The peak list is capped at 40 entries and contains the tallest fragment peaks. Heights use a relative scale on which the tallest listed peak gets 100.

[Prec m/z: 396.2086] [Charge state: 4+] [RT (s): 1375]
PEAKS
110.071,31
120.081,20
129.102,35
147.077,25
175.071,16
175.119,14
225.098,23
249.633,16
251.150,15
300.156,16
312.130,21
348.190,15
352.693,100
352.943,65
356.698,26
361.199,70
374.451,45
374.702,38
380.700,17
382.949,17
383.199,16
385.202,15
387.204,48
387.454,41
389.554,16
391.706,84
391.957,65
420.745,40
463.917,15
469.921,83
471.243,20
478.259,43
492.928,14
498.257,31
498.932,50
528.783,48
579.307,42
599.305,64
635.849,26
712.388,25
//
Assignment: SSHLTTDKITHWR
Estimated probability: 0.99
Next best: n/a
Mods: none | Chemical formula: C69H108N22O21 | Calculated monoisotopic mass: 1580.8059 Da | Cleavages seen: 12 of 12
Labelled peaks:
imm(H) 110.071
a2 147.077
b2 175.071
y1 175.119
internal SH 225.098
y3++ 249.633
internal HL 251.150
y4++ 300.156
b3 312.130
y11++++ 352.693
y11++++ M+1 352.943
y5++ 356.698
y2 361.199
y12++++ 374.451
y12++++ M+1 374.702
prec-H2O++++ 391.706
prec-NH3++++ 391.957
y6++ 420.745
y11+++ 469.921
y7++ 478.259
y3 498.257
y12+++ 498.932
y8++ 528.783
y9++ 579.307
y4 599.305
y10++ 635.849
y5 712.388

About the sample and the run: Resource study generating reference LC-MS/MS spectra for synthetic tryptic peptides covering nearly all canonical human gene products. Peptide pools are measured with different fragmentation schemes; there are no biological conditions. Sample conditions: run type: standard. The fragments were produced by HCD. The sample consists of synthetic peptides.